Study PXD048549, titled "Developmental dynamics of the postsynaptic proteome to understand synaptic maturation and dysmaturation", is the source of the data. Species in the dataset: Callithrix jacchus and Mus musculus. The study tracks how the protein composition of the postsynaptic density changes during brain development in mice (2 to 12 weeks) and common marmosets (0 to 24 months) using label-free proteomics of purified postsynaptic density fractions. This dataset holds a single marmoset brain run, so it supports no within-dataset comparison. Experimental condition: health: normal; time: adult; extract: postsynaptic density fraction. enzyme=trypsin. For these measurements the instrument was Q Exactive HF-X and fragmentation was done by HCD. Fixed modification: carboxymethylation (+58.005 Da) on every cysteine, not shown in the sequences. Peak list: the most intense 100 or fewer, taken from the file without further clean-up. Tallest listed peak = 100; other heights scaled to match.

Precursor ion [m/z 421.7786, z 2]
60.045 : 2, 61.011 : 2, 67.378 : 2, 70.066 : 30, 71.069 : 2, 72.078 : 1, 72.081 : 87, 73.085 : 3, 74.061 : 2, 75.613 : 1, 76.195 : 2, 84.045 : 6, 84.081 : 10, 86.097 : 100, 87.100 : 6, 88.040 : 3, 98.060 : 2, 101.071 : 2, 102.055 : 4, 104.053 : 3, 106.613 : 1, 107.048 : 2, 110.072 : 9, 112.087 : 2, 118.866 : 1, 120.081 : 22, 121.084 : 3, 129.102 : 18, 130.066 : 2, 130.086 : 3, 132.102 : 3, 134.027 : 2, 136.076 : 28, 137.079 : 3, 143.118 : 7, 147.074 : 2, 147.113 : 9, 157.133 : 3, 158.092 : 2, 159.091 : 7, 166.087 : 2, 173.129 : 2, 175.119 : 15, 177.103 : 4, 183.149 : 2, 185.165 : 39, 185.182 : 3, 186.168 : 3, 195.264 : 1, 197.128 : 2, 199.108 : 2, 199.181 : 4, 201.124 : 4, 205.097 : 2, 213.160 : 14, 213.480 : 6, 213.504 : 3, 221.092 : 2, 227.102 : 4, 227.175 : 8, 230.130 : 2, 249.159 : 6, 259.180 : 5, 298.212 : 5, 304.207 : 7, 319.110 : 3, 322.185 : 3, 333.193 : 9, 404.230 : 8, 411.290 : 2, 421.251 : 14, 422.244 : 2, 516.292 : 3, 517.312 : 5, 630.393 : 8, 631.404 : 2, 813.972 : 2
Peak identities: 72.081: imm(V), 73.085: imm(V) 13C, 84.081: imm(K-NH3), 86.097: imm(L/I), 87.100: imm(L/I) 13C, 129.102: y1-H2O, 130.086: y1-NH3, 147.113: y1, 159.091: imm(W), 185.165: a2, 186.168: a2 13C, 199.181: int(LL-CO), 213.160: b2, 227.175: int(LL), 298.212: int(LLA), 333.193: y2, 404.230: y3, 517.312: y4, 630.393: y5
Call: VLLLAWK (highly likely, 90%); or VLIIAWK (less likely, 10%)
Leucine and isoleucine cannot be told apart here.
Formula: C43H71N9O8; Precursor mass error: +0.1 ppm; Bonds covered: 5 of 6; Residues the ladder does not order: V1-L2